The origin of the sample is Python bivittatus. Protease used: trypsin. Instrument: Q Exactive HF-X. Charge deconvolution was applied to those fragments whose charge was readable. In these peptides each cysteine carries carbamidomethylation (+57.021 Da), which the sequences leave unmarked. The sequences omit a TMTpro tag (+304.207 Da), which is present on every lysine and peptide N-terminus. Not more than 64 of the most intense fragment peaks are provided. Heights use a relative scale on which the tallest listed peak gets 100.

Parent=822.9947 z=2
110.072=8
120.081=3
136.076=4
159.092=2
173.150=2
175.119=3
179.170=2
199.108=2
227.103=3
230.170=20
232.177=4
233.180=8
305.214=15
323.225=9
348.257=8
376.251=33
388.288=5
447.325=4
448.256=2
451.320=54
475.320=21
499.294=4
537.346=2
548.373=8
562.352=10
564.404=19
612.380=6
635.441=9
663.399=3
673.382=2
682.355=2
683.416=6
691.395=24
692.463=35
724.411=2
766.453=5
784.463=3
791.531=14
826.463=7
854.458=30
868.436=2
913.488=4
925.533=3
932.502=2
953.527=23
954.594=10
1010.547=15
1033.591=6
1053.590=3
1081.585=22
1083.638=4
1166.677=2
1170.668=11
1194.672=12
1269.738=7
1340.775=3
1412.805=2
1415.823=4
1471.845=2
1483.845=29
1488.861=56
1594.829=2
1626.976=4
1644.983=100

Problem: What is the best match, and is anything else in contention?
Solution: AVSEYVGAIK
How sure: 0.99

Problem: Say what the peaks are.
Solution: 136.08: immonium Y, 305.21: tag ion, 348.26: a1, 376.25: b1, 447.33: a2, 451.32: y1, 475.32: b2, 562.35: b3, 564.40: y2, 635.44: y3, 663.40: a4, 673.38: b4-H2O, 691.40: b4, 692.46: y4, 791.53: y5, 826.46: a5, 854.46: b5, 925.53: a6, 953.53: b6, 954.59: y6, 1010.55: b7, 1053.59: a8, 1081.59: b8, 1083.64: y7, 1166.68: a9, 1170.67: y8, 1194.67: b9, 1269.74: y9, 1644.98: parent

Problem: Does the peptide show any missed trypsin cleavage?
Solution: Count: 0.

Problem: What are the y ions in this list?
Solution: y1, y2, y3, y4, y5, y6, y7, y8 and y9.

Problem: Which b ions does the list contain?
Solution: b1, b2, b3, b4, b5, b6, b7, b8 and b9.